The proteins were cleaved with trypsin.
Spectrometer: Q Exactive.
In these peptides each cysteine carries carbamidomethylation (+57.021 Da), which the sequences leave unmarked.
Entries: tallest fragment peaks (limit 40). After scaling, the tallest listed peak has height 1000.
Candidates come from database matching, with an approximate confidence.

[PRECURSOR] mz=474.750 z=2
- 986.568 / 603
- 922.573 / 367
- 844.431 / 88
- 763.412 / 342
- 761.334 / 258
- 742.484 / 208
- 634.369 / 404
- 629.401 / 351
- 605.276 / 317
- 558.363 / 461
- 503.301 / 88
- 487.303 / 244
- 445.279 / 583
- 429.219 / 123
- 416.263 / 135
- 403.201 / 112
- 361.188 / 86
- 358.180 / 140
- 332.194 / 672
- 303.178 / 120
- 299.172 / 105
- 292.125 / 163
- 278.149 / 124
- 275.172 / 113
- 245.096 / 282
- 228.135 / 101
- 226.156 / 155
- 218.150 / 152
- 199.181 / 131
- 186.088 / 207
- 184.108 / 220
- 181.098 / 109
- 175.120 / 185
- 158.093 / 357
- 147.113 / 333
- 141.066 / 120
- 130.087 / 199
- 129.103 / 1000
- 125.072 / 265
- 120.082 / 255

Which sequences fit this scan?
NAEFALGAR - confident, 99%

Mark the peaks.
{"120.082": "imm(F)", "158.093": "a2+", "175.120": "y1+", "186.088": "b2+", "303.178": "y3+", "416.263": "y4+", "487.303": "y5+", "634.369": "y6+", "763.412": "y7+"}
Probably co-isolated: NPPKPM[Oxidation]IAIIGGAK (3+), giving y1+ 147.113, y2+ 218.150, y3+ 275.172, y4+ 332.194, y5+ 445.279, y6+ 558.363, y7+ 629.401, y8+ 742.484, y10+ 986.568